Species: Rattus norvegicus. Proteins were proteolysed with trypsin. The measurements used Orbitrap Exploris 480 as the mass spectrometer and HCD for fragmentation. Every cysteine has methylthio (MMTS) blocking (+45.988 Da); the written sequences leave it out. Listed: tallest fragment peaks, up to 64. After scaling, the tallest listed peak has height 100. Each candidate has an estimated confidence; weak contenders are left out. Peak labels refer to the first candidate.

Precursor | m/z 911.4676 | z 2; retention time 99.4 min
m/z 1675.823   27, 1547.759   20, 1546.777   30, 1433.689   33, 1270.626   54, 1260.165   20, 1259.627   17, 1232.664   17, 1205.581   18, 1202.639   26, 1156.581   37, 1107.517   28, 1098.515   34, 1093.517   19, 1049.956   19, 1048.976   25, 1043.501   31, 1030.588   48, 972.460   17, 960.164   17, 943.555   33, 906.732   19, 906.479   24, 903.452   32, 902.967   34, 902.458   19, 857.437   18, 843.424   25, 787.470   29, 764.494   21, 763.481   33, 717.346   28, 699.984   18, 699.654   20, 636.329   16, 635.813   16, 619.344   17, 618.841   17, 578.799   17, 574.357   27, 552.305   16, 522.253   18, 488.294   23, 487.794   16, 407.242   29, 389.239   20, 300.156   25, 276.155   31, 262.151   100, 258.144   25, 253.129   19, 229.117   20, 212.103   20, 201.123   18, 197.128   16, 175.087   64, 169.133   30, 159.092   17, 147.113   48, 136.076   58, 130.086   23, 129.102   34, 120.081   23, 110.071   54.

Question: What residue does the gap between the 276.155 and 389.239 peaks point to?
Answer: A difference of 113.084 is observed; it matches leucine or isoleucine (L/I), residue mass 113.084.

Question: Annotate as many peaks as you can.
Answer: 147.113 [y1 +K] | 276.155 [y2 +E] | 389.239 [y3 +L] | 552.305 [y4 +Y] | 843.424 [b7] | 972.460 [b8 +E] | 1043.501 [b9 +A] | 522.253 [b9^2] | 1156.581 [b10 +L] | 578.799 [b10^2] | 1270.626 [b11 +N] | 635.813 [b11^2] | 1433.689 [b12 +Y] | 717.346 [b12^2] | 1546.777 [b13 +L] | 1675.823 [b14 +E] | 129.102 [y1-H2O] | 130.086 [y1-NH3] | 258.144 [y2-H2O] | 902.458 [parent-H2O^2] | 136.076 [immonium Y] | 902.967 [parent-H2O^2 isotope]

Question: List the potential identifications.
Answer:
  RLPVMMDEALNYLEK, almost certain, 99%